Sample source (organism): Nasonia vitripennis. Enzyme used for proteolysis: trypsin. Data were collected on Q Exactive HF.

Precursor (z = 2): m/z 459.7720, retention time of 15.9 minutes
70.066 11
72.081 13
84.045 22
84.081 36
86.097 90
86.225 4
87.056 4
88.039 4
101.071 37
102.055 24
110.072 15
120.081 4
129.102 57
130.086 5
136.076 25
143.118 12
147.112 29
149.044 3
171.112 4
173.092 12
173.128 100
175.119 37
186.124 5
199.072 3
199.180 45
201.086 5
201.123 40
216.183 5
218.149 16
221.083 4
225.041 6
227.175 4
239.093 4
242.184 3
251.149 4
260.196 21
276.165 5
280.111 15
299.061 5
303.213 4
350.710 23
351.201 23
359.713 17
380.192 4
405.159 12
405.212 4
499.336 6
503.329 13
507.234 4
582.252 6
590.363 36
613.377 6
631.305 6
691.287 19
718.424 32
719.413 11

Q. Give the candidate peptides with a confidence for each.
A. SLQSSLKR
Estimated probability: 95%

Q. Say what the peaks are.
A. 175.12 y1, 303.21 y2, 503.33 y4, 590.36 y5, 718.42 y6, 359.71 y6++, 201.12 b2, 350.71 y6-H2O++, 351.20 y6-NH3++, 173.13 a2, 242.18 internal LK, 84.05 Imm-Q-NH3, 84.08 Imm-K-NH3, 86.10 Imm-L/I, 101.07 Imm-Q

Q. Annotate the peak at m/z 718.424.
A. Ion: y6. m/z: 718.424. Corresponds to the last 6 residues (QSSLKR), charge 1+.

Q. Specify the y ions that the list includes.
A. y1, y2, y4, y5 and y6.